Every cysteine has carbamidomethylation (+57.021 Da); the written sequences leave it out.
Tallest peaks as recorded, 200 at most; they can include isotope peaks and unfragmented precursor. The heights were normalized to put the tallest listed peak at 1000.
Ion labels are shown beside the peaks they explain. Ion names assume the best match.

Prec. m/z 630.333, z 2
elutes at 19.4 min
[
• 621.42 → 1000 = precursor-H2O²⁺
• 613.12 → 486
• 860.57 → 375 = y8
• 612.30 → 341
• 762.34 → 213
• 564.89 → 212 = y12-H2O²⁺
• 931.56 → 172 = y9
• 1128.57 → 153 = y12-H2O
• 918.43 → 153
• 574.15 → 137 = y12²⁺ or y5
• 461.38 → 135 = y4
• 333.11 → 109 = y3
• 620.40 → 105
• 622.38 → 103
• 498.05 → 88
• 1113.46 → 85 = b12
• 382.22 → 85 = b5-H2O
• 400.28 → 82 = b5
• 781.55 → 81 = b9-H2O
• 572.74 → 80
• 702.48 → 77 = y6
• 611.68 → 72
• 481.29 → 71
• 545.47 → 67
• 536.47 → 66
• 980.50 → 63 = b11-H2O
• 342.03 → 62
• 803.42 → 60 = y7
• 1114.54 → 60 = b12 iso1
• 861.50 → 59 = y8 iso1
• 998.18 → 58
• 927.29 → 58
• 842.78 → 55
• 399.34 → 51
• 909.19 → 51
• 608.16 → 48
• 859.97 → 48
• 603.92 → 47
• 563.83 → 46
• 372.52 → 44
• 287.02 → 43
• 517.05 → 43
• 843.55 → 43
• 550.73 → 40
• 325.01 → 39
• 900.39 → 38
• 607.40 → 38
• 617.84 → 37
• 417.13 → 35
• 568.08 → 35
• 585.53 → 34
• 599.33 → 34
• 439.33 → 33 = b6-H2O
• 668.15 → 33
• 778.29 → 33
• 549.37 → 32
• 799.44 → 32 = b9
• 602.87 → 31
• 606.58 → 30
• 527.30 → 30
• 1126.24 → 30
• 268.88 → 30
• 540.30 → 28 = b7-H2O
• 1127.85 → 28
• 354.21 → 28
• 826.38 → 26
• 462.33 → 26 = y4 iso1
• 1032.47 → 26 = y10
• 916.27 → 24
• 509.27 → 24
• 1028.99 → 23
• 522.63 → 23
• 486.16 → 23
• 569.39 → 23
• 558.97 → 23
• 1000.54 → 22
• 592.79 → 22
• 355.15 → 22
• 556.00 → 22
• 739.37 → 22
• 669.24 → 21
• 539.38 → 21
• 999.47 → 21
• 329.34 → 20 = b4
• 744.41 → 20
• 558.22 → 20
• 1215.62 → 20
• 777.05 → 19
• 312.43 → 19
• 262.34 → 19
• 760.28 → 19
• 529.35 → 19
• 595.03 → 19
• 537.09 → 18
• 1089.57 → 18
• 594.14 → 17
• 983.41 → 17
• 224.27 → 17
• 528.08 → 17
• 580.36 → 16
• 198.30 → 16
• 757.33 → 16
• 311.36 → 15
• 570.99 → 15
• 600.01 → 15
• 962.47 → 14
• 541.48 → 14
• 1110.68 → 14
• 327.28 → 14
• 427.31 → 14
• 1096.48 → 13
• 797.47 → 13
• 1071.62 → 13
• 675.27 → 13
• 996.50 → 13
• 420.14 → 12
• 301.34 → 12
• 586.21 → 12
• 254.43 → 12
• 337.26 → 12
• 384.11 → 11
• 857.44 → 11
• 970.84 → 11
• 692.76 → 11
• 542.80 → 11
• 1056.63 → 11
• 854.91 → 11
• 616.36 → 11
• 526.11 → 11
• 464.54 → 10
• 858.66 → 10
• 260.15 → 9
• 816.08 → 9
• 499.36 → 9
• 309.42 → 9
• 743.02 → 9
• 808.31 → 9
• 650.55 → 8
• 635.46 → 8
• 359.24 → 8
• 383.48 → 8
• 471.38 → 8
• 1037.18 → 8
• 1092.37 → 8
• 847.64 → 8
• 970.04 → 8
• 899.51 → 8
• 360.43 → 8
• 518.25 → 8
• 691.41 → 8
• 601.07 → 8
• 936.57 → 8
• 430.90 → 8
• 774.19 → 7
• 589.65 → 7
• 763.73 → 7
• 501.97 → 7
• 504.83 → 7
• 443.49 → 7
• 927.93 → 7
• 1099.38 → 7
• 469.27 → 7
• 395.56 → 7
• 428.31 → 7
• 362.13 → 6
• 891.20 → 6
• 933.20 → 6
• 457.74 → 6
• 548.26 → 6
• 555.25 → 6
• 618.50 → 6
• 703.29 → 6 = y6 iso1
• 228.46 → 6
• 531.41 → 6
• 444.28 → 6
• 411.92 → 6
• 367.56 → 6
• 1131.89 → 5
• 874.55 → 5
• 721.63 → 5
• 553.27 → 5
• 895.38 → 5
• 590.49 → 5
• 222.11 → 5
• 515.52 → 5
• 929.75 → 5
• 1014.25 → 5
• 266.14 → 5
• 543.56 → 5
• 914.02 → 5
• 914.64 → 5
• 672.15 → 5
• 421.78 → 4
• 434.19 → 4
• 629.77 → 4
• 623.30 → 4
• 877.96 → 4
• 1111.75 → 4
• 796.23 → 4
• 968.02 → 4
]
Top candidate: IGGTAGTQLQADK
Assignment confidence: 0.99
PTMs: none; Calculated monoisotopic mass: 1258.6517 Da; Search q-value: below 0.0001

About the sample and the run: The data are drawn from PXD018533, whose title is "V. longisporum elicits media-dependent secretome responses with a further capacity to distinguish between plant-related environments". The sample is from Verticillium longisporum. The sample: strain: Vl43; material: culture supernatant (exoproteome); medium: simulated xylem medium; time: 4 days in test medium after 4 days pre-culture. The protease used was trypsin. Fragmentation by CID; spectra measured on LTQ Orbitrap Velos. Low-resolution MS/MS; allow 0.5 m/z on fragment masses.